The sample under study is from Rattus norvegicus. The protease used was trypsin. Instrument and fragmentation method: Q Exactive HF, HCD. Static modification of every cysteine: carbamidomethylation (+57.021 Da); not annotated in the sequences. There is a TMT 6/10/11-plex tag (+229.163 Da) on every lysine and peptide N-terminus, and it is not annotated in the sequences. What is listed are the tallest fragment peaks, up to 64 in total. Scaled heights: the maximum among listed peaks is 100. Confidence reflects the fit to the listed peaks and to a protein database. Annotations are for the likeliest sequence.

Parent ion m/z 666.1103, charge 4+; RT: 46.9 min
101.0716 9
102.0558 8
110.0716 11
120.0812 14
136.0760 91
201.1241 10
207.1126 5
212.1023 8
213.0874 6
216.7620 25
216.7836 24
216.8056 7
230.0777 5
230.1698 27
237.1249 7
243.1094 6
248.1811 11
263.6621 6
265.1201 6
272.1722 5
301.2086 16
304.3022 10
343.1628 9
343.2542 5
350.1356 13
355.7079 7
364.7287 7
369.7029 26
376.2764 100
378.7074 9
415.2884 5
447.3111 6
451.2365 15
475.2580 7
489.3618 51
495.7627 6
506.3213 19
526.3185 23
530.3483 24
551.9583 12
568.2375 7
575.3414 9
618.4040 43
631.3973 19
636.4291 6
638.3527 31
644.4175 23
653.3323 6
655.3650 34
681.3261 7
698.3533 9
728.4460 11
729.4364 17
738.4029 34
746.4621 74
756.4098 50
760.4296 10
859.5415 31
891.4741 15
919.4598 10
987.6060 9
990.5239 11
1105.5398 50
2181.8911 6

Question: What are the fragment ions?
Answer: 101.0716 is Q immonium; 102.0558 is E immonium; 136.0760 is Y immonium; 230.0777 is int(DN); 230.1698 is whole tag; 237.1249 is int(TY-CO); 243.1094 is int(NQ); 265.1201 is int(TY); 301.2086 is b1; 343.1628 is int(LDN); 350.1356 is int(YAD); 364.7287 is y4-H2O²⁺; 376.2764 is y1; 489.3618 is y2; 526.3185 is b3; 618.4040 is y3; 655.3650 is b4; 728.4460 is y4-H2O; 729.4364 is y4-NH3; 738.4029 is b5-H2O; 746.4621 is y4; 756.4098 is b5; 859.5415 is y5; 987.6060 is y6; 1105.5398 is b8

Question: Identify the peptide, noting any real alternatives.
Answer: APQETYADIGGLDNQIQEIK
Confidence in the match: near certain, 99%

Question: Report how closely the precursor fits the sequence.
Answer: Referenced to the computed m/z of 666.1089, the error is +2.2 ppm.